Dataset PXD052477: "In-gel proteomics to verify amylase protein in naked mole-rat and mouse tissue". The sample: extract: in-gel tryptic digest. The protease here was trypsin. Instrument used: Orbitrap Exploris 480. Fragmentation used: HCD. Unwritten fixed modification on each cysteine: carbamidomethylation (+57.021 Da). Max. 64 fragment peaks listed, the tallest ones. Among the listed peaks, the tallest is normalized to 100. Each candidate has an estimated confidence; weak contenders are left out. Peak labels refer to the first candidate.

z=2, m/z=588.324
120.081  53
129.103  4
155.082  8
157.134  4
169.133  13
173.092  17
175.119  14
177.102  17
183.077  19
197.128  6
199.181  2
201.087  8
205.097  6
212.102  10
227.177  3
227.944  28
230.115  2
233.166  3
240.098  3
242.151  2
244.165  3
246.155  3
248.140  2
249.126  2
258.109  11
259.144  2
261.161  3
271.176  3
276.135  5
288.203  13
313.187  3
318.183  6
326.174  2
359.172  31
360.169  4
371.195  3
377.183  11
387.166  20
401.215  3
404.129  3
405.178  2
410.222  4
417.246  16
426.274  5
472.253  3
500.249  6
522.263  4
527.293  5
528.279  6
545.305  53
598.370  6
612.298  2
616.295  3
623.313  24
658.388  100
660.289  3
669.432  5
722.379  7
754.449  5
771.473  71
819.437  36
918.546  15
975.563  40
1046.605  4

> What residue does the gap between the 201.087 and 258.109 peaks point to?
The gap amounts to 57.022; the matching residue is glycine (G) at residue mass 57.021.

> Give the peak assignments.
175.119 → y1 +R
288.203 → y2 +L
417.246 → y3 +E
545.305 → y4 +Q
658.388 → y5 +L
771.473 → y6 +L
918.546 → y7 +F
975.563 → y8 +G
1046.605 → y9 +A
201.087 → b2 +EA
258.109 → b3 +G
405.178 → b4 +F
271.176 → y2-NH3
527.293 → y4-H2O
528.279 → y4-NH3
754.449 → y6-NH3
183.077 → b2-H2O
240.098 → b3-H2O
387.166 → b4-H2O
500.249 → b5-H2O
173.092 → a2
230.115 → a3
377.183 → a4
177.102 → int(GF-CO)
199.181 → int(LL-CO)
205.097 → int(GF)
227.177 → int(LL)
233.166 → int(FL-CO)
242.151 → int(LQ)
261.161 → int(FL)
276.135 → int(AGF)
318.183 → int(GFL)
371.195 → int(LQE)
120.081 → immonium F

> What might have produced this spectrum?
EAGFLLQELR (confidence 99%)

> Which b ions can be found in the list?
b2, b3 and b4.

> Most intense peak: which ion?
The peak at m/z 658.388 comes from y5, that is, the last 5 residues (LQELR), charge 1+.

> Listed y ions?
y1, y2, y3, y4, y5, y6, y7, y8 and y9.